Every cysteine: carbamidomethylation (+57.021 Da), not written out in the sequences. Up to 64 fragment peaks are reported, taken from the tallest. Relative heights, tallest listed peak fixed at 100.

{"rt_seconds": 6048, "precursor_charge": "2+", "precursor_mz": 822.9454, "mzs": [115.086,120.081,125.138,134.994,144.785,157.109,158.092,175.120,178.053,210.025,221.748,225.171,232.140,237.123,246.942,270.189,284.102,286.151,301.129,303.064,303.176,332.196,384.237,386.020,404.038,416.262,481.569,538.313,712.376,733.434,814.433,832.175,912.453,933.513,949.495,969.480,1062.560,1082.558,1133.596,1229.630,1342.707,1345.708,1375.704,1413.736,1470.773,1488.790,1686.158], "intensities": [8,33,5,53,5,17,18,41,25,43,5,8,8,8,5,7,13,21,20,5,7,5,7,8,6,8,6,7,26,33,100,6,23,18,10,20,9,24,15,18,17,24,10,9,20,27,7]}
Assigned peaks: 814.433 [precursor-17^2] | 175.120 [y1] | 120.081 [immonium F] | 733.434 [y7] | 1488.790 [y14] | 712.376 [b6] | 1082.558 [b10] | 912.453 [b8] | 286.151 [y3-17] | 1470.773 [b14] | 969.480 [b9] | 1229.630 [b11] | 158.092 [y1-17] | 933.513 [y9] | 1342.707 [b12] | 157.109 [y1-18] | 1133.596 [y11] | 1375.704 [y13] | 1413.736 [b13] | 1062.560 [y10] | 416.262 [y4] | 232.140 [y2] | 270.189 [b2] | 303.176 [y3] | 384.237 [b3] | 332.196 [int FLA]
Ranking:
1. RLNQAEAEGIFLAGR (99%)
Precursor error: +1.2 ppm
Explained intensity: 66%
Cleavages seen: 13 of 14
Residues the ladder does not order: A7-E8

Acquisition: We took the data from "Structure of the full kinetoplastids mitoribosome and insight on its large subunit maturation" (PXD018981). Species listed for the study: Leishmania tarentolae and Trypanosoma cruzi cruzi. Digestion of the proteins employed trypsin. Measurements were performed with Q Exactive as the instrument.